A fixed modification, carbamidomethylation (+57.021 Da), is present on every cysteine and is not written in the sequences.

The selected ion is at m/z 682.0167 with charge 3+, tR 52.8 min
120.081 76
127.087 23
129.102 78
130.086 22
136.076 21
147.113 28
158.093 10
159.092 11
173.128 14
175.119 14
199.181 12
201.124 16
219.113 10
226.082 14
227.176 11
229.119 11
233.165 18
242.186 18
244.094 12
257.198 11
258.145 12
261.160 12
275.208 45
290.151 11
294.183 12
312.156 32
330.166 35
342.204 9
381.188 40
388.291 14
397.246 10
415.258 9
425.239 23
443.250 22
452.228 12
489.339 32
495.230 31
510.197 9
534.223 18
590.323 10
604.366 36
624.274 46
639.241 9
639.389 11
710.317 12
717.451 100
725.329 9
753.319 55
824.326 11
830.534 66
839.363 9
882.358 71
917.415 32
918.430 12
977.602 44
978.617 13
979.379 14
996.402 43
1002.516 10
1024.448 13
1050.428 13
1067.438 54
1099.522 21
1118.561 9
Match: [+43.0058]-SIHNEEENAFILDTLKK - 99%
Modifications: carbamylation on the N-terminus | Error: +0.5 ppm | Intensity explained: 76% | Backbone bonds with an ion: 14 of 16 | Protein match: CD302 antigen (CD302, Q8IX05) | Protein positions: 65-81 | Stretches of unproven order: S1-H3
Fragment matches: {"120.081": "immonium F", "129.102": "y1-H2O", "130.086": "y1-NH3", "147.113": "y1", "199.181": "internal IL-CO", "201.124": "internal LD-CO", "219.113": "internal AF", "226.082": "internal NE-H2O", "227.176": "internal IL", "229.119": "internal LD", "233.165": "internal FI-CO", "242.186": "internal LK", "244.094": "internal NE", "257.198": "y2-H2O", "261.160": "internal FI", "275.208": "y2", "312.156": "internal LDT-H2O", "330.166": "internal LDT", "342.204": "internal ILD", "381.188": "b3", "388.291": "y3", "443.250": "internal ILDT", "489.339": "y4", "495.230": "b4", "510.197": "internal HNEE", "534.223": "b9^2+", "604.366": "y5", "624.274": "b5", "717.451": "y6", "753.319": "b6", "830.534": "y7", "882.358": "b7", "977.602": "y8", "979.379": "b8-NH3", "996.402": "b8", "1067.438": "b9"}

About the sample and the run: Source organism: Homo sapiens. Sample details: clinical group: histologically normal; time: adult; material: monocytes; extract: basic reversed-phase peptide fractionation; method: basic reversed-phase fractionation, LTQ Orbitrap Elite; fraction: 09. Ion dissociation was performed by HCD.